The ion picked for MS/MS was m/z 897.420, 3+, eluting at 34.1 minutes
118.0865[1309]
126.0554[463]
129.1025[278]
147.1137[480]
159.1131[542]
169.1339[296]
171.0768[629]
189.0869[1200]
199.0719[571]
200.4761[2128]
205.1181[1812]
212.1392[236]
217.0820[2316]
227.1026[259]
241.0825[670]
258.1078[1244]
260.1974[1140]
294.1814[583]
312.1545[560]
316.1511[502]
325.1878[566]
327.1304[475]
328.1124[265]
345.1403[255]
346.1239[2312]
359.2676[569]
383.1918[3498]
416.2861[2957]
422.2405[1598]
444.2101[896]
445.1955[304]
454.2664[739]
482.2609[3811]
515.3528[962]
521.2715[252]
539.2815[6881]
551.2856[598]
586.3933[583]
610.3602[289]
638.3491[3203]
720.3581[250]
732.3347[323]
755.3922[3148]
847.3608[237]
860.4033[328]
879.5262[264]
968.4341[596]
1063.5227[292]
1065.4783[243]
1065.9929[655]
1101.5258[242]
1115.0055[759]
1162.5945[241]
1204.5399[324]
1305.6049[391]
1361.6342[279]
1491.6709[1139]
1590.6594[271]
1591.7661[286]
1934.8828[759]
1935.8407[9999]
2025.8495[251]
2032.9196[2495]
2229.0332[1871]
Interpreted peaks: 118.0865: y1 +V | 205.1181: y2 +S | 755.3922: y7 | 217.0820: b2 +SE | 346.1239: b3 +E | 445.1955: b4 +V | 1204.5399: b12 | 1935.8407: b18 | 968.4341: b18^2+ | 2032.9196: b19 +P | 1065.4783: b20^2+ +P | 2229.0332: b21 +V | 1115.0055: b21^2+ | 316.1511: y3-18 | 444.2101: y4-18 | 199.0719: b2-18 | 328.1124: b3-18 | 189.0869: a2 | 227.1026: internal-PE | 258.1078: internal-QE | 294.1814: internal-PPV | 325.1878: internal-PVQ | 327.1304: internal-QES-18 | 345.1403: internal-QES | 422.2405: internal-PPVQ | 551.2856: internal-PPVQE
Best candidate: SEEVGESGSKVDRPEGYEPPVQESV, highly likely
Bond coverage: 10 of 24
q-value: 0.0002
Source protein: Small ribosomal subunit protein eS1 (413296, A0A7M7LNL6)
Protein positions: 243-267
Organism: Apis mellifera
Observed mass: 2689.238 Da

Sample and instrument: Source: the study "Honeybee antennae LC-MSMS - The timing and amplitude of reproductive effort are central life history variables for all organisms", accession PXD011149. The sample was obtained from Apis mellifera. The enzyme used for digestion was trypsin. Measurements were performed with Q Exactive as the instrument.